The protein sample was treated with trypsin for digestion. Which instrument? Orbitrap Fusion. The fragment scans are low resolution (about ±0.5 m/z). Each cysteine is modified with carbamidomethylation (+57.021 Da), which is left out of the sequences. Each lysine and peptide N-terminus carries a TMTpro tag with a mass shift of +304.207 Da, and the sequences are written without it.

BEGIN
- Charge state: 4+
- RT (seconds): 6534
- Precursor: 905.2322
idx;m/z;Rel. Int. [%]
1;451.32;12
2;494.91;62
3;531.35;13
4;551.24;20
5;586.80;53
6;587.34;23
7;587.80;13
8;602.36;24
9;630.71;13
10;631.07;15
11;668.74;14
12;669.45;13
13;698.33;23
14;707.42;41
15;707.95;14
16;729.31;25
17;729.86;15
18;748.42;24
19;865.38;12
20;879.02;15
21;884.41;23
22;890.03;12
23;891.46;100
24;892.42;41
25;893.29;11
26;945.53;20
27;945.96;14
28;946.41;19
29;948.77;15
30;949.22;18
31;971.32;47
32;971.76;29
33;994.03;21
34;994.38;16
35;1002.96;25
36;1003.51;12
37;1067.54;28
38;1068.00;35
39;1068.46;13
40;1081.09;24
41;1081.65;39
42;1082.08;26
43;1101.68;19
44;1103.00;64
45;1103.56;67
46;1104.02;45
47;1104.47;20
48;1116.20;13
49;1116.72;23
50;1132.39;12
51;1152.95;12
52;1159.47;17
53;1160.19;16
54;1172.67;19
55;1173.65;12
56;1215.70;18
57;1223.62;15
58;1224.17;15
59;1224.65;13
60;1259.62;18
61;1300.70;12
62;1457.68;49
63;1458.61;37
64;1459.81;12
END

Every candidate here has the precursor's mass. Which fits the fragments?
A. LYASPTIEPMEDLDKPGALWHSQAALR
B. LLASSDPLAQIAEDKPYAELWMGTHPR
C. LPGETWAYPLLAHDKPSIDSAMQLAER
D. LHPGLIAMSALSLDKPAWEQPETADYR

B, sequence LLASSDPLAQIAEDKPYAELWMGTHPR.

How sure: very strong
Fragment annotation:
494.91: b7^2
531.35: b2
586.80: b9^2
602.36: b3
698.33: y6
707.42: b11^2
729.31: y12^2
748.42: a5
884.41: y7
891.46: b6
892.42: b6 isotope
945.53: y13^2
1002.96: y14^2
1068.00: y15^2
1081.09: b15^2
1101.68: b8
1103.56: y16^2
1159.47: y17^2
1172.67: b9
1173.65: b9 isotope
1223.62: y18^2
1259.62: y19^2
1300.70: b10
1457.68: y12
1458.61: y12 isotope